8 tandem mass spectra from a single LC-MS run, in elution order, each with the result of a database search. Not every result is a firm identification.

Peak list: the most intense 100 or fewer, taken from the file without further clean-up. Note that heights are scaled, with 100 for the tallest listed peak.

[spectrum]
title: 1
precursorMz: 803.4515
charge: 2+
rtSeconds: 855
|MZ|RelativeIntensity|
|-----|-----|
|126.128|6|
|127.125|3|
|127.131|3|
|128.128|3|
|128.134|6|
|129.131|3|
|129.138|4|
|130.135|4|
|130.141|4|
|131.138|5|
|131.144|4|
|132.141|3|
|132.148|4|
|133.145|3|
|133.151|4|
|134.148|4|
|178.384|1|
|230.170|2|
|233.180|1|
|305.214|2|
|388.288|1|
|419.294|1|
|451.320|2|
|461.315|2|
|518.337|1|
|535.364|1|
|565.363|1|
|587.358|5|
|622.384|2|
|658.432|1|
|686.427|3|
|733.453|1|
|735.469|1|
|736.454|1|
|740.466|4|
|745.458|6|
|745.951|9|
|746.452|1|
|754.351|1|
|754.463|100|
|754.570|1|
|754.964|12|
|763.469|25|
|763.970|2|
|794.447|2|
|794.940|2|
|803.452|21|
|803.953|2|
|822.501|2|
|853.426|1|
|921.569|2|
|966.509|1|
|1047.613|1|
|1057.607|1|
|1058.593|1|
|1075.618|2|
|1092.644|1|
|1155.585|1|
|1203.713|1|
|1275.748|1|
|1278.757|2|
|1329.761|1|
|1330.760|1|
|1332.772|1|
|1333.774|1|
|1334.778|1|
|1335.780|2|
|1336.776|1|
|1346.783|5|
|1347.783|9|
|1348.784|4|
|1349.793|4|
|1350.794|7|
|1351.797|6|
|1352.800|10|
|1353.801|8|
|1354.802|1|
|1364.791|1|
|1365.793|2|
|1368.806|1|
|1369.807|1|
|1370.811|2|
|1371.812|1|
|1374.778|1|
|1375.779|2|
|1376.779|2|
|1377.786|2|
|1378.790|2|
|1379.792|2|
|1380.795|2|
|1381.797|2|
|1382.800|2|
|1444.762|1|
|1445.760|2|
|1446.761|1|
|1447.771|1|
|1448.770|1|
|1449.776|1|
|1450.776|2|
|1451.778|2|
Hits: {"[TMTpro]-RGS[Phospho]VSLGNK[TMTpro]": 0.99}
Precursor error: -0.7 ppm
Species: Mus musculus
Fragment assignments:
754.463 → p-98^2
803.452 → p^2
754.964 → p-98^2 13C
126.128 → reporter
128.134 → reporter
131.138 → reporter
587.358 → b3-98
130.135 → reporter
130.141 → reporter
134.148 → reporter
131.144 → reporter
129.138 → reporter
133.151 → reporter
132.148 → reporter
132.141 → reporter
127.131 → reporter
129.131 → reporter
133.145 → reporter
128.128 → reporter
686.427 → b4-98
127.125 → reporter
822.501 → y5
803.953 → p^2 13C
622.384 → y3
921.569 → y6
794.447 → p-18^2
451.320 → y1
305.214 → tag ion
461.315 → b1
794.940 → p-18^2 13C
735.469 → y4
1057.607 → b8-98
1047.613 → y8-98
853.426 → b5-18
565.363 → y2
518.337 → b2
966.509 → b6-18
1155.585 → b8

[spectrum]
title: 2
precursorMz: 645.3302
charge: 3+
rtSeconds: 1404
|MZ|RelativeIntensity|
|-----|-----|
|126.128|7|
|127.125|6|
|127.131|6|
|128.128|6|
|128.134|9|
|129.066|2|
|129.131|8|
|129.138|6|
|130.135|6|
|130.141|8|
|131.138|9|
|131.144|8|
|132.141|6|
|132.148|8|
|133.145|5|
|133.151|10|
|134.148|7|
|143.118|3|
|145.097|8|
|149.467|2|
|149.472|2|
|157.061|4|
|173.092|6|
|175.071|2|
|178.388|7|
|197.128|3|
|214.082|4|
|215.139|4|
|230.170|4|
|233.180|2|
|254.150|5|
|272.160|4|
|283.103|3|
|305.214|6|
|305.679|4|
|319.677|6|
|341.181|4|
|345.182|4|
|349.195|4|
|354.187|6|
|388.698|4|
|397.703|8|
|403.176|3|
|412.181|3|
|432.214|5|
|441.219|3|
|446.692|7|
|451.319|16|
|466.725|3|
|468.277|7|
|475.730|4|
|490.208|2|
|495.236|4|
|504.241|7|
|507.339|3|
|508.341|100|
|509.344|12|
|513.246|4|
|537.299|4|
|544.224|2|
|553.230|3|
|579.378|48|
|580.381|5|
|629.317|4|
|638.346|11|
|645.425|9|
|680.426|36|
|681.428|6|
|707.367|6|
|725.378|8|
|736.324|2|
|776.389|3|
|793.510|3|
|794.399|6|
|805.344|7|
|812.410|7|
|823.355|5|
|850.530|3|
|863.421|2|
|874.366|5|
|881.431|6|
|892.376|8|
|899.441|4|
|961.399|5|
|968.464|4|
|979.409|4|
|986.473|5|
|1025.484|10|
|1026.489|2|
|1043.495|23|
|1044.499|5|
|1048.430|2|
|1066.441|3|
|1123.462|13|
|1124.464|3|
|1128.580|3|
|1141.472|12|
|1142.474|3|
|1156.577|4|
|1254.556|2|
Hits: {"[TMTpro]-YS[Phospho]TSSSSGLTAGK[TMTpro]": 0.95}
Precursor error: -0.2 ppm
Species: Mus musculus
Fragment assignments:
508.341 → y2
579.378 → y3
680.426 → y4
1043.495 → b8-98
451.319 → y1
1123.462 → b8-18
1141.472 → b8
509.344 → y2 13C
638.346 → b3-98
133.151 → reporter
128.134 → reporter
131.138 → reporter
131.144 → reporter
892.376 → b5-18
145.097 → int TA-28
132.148 → reporter
130.141 → reporter
725.378 → b4-98
129.131 → reporter
468.277 → b1
134.148 → reporter
126.128 → reporter
805.344 → b4-18
812.410 → b5-98
129.138 → reporter
128.128 → reporter
173.092 → int TA
127.131 → reporter
130.135 → reporter
132.141 → reporter
127.125 → reporter
681.428 → y4 13C
305.214 → tag ion
133.145 → reporter
254.150 → int GLT-18
986.473 → b7-98
1044.499 → b8-98 13C
580.381 → y3 13C
823.355 → b4
157.061 → int SS-18
899.441 → b6-98
537.299 → b2-98
215.139 → int LT
272.160 → int GLT
345.182 → int SSGL
1156.577 → b9-98
979.409 → b6-18
1124.464 → b8-18 13C
1066.441 → b7-18
1142.474 → b8 13C
850.530 → y6
793.510 → y5
197.128 → int LT-18
1254.556 → b9
736.324 → b3
175.071 → int SS
129.066 → int AG

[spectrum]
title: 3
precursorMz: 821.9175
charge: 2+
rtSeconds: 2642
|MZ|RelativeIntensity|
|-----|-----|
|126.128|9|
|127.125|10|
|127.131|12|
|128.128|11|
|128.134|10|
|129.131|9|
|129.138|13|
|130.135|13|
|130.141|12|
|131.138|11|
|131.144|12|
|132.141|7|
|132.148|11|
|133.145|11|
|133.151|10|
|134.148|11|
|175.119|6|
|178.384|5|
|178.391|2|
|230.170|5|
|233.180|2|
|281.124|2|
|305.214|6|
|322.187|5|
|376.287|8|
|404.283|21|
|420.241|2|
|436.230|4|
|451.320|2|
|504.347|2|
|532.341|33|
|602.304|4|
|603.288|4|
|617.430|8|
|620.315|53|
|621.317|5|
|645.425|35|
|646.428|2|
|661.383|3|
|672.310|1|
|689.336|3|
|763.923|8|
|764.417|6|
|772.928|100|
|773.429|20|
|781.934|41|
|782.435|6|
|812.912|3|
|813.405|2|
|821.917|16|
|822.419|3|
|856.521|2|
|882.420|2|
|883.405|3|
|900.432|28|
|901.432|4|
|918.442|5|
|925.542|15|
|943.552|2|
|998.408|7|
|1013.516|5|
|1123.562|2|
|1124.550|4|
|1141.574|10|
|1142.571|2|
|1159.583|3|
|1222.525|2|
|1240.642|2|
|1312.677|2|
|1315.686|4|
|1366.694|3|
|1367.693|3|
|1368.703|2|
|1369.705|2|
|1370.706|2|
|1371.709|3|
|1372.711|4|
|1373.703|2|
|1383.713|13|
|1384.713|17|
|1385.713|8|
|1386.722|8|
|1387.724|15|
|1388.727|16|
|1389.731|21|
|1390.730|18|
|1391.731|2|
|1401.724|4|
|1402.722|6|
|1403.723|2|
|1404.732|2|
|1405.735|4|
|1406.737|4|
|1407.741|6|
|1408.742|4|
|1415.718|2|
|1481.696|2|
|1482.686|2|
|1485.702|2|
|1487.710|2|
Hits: {"[TMTpro]-VQIPNS[Phospho]PSNFR": 0.99}
Precursor error: +0.2 ppm
Species: Mus musculus
Fragment assignments:
772.928 → p-98^2
620.315 → y5
645.425 → b3
532.341 → b2
900.432 → y8-98
404.283 → b1
773.429 → p-98^2 13C
821.917 → p^2
925.542 → b6-98
129.138 → reporter
130.135 → reporter
130.141 → reporter
127.131 → reporter
131.144 → reporter
133.145 → reporter
132.148 → reporter
131.138 → reporter
134.148 → reporter
128.128 → reporter
1141.574 → y10-98
128.134 → reporter
127.125 → reporter
133.151 → reporter
126.128 → reporter
129.131 → reporter
617.430 → a3
376.287 → a1
132.141 → reporter
998.408 → y8
175.119 → y1
305.214 → tag ion
322.187 → y2
1013.516 → y9-98
621.317 → y5 13C
901.432 → y8-98 13C
603.288 → y5-17
436.230 → y3
602.304 → y5-18
689.336 → y6-98
822.419 → p^2 13C
812.912 → p-18^2
856.521 → b5
646.428 → b3 13C
1142.571 → y10-98 13C
813.405 → p-18^2 13C
504.347 → a2
1222.525 → y10-17

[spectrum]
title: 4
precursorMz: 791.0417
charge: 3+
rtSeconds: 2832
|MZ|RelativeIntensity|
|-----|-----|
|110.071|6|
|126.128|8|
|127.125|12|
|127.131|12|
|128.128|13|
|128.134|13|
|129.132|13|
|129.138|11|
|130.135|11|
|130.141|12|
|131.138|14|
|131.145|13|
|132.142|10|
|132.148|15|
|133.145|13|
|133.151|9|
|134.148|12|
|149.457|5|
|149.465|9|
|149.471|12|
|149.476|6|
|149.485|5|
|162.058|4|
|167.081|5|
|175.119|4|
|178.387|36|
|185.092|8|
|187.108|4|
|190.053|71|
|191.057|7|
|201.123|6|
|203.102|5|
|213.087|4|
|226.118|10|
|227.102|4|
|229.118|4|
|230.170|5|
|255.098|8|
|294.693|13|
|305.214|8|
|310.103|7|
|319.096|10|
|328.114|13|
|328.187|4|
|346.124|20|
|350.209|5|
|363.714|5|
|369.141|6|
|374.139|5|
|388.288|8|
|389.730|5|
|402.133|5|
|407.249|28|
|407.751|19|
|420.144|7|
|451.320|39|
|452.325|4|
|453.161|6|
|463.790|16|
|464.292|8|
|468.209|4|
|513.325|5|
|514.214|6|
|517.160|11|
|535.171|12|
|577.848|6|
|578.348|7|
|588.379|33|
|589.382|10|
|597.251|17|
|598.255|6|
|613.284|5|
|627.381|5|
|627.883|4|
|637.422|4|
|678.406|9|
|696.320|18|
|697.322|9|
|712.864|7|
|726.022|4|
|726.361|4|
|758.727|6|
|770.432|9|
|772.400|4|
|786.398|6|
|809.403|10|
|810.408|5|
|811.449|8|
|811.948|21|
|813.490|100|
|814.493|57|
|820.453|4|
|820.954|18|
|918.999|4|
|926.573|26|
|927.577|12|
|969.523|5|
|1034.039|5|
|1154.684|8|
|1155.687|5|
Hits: {"[Acetyl]-M[Oxidation]ETDVTS[Phospho]DTVEVLPQHK[TMTpro]": 0.70, "[Acetyl]-M[Oxidation]ETDVTSDT[Phospho]VEVLPQHK[TMTpro]": 0.20, "[Acetyl]-M[Oxidation]ETDVT[Phospho]SDTVEVLPQHK[TMTpro]": 0.05}
The doubt is over which residue is modified.
Species: Mus musculus
Fragment assignments (best match):
813.490 → y4
190.053 → b1
814.493 → y4 13C
451.320 → y1
588.379 → y2
407.249 → y4^2
926.573 → y5
346.124 → int ETD
407.751 → y4^2 13C
463.790 → y5^2
132.148 → reporter
131.138 → reporter
133.145 → reporter
328.114 → int ETD-18
129.132 → reporter
128.134 → reporter
128.128 → reporter
294.693 → y2^2
131.145 → reporter
927.577 → y5 13C
134.148 → reporter
127.125 → reporter
127.131 → reporter
535.171 → b4
130.141 → reporter
130.135 → reporter
129.138 → reporter
517.160 → b4-18
589.382 → y2 13C
319.096 → b2
132.142 → reporter
226.118 → int PQ
133.151 → reporter
126.128 → reporter
1154.684 → y7
255.098 → b2-64
305.214 → tag ion
464.292 → y5^2 13C
578.348 → y7^2 13C
420.144 → b3
191.057 → b1 13C
577.848 → y7^2
110.071 → H immonium
201.123 → int VT
350.209 → y3-17^2
627.381 → y8^2
402.133 → b3-18
513.325 → y6^2
1155.687 → y7 13C
627.883 → y8^2 13C
820.453 → y12-98^2
452.325 → y1 13C
328.187 → int VEV
229.118 → int VE
162.058 → a1

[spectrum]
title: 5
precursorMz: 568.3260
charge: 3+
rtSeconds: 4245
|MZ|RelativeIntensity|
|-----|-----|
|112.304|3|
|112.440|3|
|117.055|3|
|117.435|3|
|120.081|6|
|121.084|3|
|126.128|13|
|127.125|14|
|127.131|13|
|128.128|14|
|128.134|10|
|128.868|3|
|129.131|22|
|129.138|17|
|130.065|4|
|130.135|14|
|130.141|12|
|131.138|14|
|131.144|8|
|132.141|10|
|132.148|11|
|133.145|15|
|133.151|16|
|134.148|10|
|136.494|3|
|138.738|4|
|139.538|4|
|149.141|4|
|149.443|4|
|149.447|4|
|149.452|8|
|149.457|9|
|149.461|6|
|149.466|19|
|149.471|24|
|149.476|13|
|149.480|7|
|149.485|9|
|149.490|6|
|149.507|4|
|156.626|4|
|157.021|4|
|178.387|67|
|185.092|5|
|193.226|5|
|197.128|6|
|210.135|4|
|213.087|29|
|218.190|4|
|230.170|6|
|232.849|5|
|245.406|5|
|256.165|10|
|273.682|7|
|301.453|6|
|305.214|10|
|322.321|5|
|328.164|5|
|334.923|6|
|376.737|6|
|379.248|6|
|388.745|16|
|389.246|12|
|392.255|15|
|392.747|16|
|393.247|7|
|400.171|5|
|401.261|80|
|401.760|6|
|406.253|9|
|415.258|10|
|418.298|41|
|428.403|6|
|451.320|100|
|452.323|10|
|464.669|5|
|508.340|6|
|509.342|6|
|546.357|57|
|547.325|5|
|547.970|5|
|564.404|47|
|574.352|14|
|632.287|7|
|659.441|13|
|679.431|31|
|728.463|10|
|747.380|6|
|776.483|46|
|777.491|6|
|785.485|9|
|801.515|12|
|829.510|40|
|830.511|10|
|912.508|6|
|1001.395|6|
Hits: {"[TMTpro]-LQIS[Phospho]TPDIK[TMTpro]": 0.70, "[TMTpro]-LQIST[Phospho]PDIK[TMTpro]": 0.25}
The doubt is over which residue is modified.
Species: Mus musculus
Fragment assignments (best match):
451.320 → y1
546.357 → b2
564.404 → y2
776.483 → y4
418.298 → b1
829.510 → b5-98
679.431 → y3
213.087 → int PD
129.131 → reporter
129.138 → reporter
388.745 → y4^2
133.151 → reporter
133.145 → reporter
127.125 → reporter
130.135 → reporter
128.128 → reporter
131.138 → reporter
126.128 → reporter
659.441 → b3
127.131 → reporter
389.246 → y4^2 13C
130.141 → reporter
132.148 → reporter
728.463 → b4-98
132.141 → reporter
830.511 → b5-98 13C
305.214 → tag ion
128.134 → reporter
134.148 → reporter
452.323 → y1 13C
131.144 → reporter
777.491 → y4 13C
185.092 → int PD-28

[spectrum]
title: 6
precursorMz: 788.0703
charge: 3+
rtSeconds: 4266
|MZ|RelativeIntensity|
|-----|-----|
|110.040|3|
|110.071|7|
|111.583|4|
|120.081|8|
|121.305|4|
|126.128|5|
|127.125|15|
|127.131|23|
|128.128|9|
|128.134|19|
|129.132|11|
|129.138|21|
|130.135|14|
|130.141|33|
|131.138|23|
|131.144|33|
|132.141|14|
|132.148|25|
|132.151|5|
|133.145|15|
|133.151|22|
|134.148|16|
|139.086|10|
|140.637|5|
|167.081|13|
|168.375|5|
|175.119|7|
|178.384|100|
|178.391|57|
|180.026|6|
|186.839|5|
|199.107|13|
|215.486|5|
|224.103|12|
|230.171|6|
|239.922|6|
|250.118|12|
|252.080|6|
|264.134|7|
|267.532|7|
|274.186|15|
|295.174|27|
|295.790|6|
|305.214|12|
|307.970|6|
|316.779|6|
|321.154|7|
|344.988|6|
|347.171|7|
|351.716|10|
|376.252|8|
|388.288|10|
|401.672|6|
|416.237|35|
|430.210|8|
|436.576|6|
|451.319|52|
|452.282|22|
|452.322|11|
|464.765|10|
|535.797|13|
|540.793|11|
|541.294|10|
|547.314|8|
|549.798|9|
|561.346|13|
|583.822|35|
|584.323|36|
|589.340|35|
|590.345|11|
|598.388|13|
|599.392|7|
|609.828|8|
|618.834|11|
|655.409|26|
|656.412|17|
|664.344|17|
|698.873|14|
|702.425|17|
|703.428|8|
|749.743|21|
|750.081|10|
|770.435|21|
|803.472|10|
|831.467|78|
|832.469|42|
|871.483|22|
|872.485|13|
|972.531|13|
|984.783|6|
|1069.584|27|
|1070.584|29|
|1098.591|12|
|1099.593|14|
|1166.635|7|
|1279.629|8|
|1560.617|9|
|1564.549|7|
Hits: {"[TMTpro]-FHLEPTS[Phospho]PPTTDGFK[TMTpro]": 0.80, "[TMTpro]-FHLEPT[Phospho]SPPTTDGFK[TMTpro]": 0.15}
The doubt is over which residue is modified.
Species: Mus musculus
Fragment assignments (best match):
831.467 → b4
451.319 → y1
832.469 → b4 13C
584.323 → y8^2 13C
416.237 → b4^2
583.822 → y8^2
589.340 → b2
131.144 → reporter
130.141 → reporter
1070.584 → y7 13C
295.174 → b2^2
1069.584 → y7
655.409 → y3
132.148 → reporter
127.131 → reporter
131.138 → reporter
452.282 → b1
871.483 → y5
133.151 → reporter
129.138 → reporter
770.435 → y4
128.134 → reporter
656.412 → y3 13C
702.425 → b3
134.148 → reporter
133.145 → reporter
127.125 → reporter
130.135 → reporter
132.141 → reporter
1099.593 → b7-98 13C
199.107 → int PT
872.485 → y5 13C
561.346 → a2
598.388 → y2
972.531 → y6
305.214 → tag ion
1098.591 → b7-98
129.132 → reporter
452.322 → y1 13C
590.345 → b2 13C
351.716 → b3^2
803.472 → a4
464.765 → b5^2
549.798 → b7-98^2
128.128 → reporter
703.428 → b3 13C
120.081 → F immonium
110.071 → H immonium
599.392 → y2 13C
1166.635 → y8
126.128 → reporter
132.151 → reporter

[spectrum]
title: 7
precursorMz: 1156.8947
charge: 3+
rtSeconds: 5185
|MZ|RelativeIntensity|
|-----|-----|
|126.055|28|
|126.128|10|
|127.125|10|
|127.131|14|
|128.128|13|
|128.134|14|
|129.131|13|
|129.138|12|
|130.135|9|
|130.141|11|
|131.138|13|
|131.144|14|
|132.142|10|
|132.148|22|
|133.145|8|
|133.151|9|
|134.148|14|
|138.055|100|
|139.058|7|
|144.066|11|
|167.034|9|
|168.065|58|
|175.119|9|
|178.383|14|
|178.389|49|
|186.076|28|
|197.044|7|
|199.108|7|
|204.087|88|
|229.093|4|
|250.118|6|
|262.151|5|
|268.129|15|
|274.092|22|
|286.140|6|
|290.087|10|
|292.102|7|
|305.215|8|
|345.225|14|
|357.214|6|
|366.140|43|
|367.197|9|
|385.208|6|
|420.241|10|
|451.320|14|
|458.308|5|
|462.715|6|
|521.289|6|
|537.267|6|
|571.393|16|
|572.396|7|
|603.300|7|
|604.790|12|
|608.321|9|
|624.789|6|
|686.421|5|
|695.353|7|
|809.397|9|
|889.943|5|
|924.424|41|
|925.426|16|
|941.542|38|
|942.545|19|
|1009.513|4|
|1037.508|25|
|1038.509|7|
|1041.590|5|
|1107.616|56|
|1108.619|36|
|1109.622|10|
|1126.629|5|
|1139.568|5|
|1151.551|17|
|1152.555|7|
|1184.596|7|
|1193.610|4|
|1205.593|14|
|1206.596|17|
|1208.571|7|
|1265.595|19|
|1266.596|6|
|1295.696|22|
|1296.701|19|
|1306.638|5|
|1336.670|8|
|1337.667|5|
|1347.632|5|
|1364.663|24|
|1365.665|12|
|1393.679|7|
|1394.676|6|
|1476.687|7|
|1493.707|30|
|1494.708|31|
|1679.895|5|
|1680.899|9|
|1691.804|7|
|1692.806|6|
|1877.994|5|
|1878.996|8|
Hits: {"[TMTpro]-DTSSNDINGGVEPTPSTVSTPS[Phospho]PSADLLGLR": 0.99}
Precursor error: -0.2 ppm
Species: Mus musculus
Fragment assignments:
1107.616 → y11-98
924.424 → b6
941.542 → y9
1108.619 → y11-98 13C
1494.708 → b12 13C
1493.707 → b12
1037.508 → b7
1364.663 → b11
132.148 → reporter
1295.696 → y13-98
942.545 → y9 13C
1296.701 → y13-98 13C
1265.595 → b10
1151.551 → b8
1206.596 → y11 13C
925.426 → b6 13C
571.393 → y5
268.129 → int GVE-18
134.148 → reporter
127.131 → reporter
345.225 → y3
128.134 → reporter
1205.593 → y11
131.144 → reporter
131.138 → reporter
128.128 → reporter
129.131 → reporter
1365.665 → b11 13C
129.138 → reporter
130.141 → reporter
132.142 → reporter
1109.622 → y11-98 13C2
127.125 → reporter
126.128 → reporter
420.241 → b1
1680.899 → y17-98 13C
133.151 → reporter
809.397 → b5
130.135 → reporter
608.321 → b3
175.119 → y1
1336.670 → a11
305.215 → tag ion
1878.996 → y19-98 13C
133.145 → reporter
1393.679 → y13
1038.509 → b7 13C
1152.555 → b8 13C
1476.687 → b12-17
1691.804 → b14
1208.571 → b9
603.300 → y11^2
572.396 → y5 13C
695.353 → b4
1266.596 → b10 13C
1394.676 → y13 13C
521.289 → b2
286.140 → int GVE
1692.806 → b14 13C
385.208 → int PSTV
458.308 → y4
1679.895 → y17-98
1877.994 → y19-98
1347.632 → b11-17
1306.638 → y12
1337.667 → a11 13C
686.421 → y6
1009.513 → a7
229.093 → int NGG

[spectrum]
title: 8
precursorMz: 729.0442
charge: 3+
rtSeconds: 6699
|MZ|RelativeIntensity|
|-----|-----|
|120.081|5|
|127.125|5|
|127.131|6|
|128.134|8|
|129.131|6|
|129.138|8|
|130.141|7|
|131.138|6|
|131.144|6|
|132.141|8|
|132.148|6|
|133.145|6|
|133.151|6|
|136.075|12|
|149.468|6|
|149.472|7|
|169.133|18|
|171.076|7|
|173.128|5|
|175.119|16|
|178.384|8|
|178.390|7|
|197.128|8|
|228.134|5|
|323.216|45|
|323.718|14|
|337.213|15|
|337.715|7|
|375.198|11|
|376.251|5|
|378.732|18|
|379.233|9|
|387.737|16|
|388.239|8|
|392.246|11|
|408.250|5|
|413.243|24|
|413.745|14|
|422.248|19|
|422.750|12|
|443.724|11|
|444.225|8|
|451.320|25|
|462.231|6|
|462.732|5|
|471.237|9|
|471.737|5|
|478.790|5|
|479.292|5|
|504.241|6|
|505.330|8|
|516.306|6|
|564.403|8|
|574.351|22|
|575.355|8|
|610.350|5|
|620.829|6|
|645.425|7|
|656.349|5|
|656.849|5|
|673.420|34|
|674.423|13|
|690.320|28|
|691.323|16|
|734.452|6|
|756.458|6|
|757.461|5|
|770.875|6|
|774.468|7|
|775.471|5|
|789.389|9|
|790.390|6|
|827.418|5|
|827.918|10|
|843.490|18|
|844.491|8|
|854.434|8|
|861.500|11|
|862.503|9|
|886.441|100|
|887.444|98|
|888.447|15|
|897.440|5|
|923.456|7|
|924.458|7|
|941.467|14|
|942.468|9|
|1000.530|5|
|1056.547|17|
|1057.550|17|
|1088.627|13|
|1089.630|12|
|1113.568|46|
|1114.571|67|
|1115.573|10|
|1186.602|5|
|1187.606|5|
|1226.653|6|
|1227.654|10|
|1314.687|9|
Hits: {"[TMTpro]-SLS[Phospho]VTSLGGLPVWEAER": 0.99}
Precursor error: -2.0 ppm
Species: Mus musculus
Fragment assignments:
886.441 → y7
887.444 → y7 13C
1113.568 → y10
673.420 → b4-98
690.320 → y5
574.351 → b3-98
169.133 → int PV-28
1057.550 → y9 13C
1056.547 → y9
175.119 → y1
691.323 → y5 13C
888.447 → y7 13C2
941.467 → b6-18
674.423 → b4-98 13C
1088.627 → b9-98
1089.630 → b9-98 13C
375.198 → y3
392.246 → b1
443.724 → y7^2
861.500 → b6-98
789.389 → y6
862.503 → b6-98 13C
942.468 → b6-18 13C
128.134 → reporter
575.355 → b3-98 13C
854.434 → b5-18
197.128 → int PV
132.141 → reporter
444.225 → y7^2 13C
129.138 → reporter
505.330 → b2
130.141 → reporter
774.468 → b5-98
1226.653 → y11
127.131 → reporter
131.138 → reporter
504.241 → y4
132.148 → reporter
129.131 → reporter
133.151 → reporter
133.145 → reporter
790.390 → y6 13C
131.144 → reporter
775.471 → b5-98 13C
897.440 → y16^2
228.134 → int LGG
127.125 → reporter
1187.606 → b9 13C
1186.602 → b9

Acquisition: Material from Mus musculus was analysed. The study asks which genetic factors drive protein phosphorylation across genetically diverse mice. Heart, kidney and liver from one male and one female mouse of each of 58 Collaborative Cross strains were profiled for proteins, phosphopeptides and transcripts. Phosphorylation QTL were mapped and mediation analysis identified kinases and other regulators. Each run is a TMT multiplex of many mice. Sample conditions: strain: Collaborative Cross strains (mixed in multiplex); material: kidney; treatment: fasted 6 hours; extract: Fe-NTA phosphopeptide enrichment; multiplexed samples: male and female mice of 58 Collaborative Cross strains plus pooled reference. Enzymatic digestion was performed using trypsin. The fragmentation method was HCD.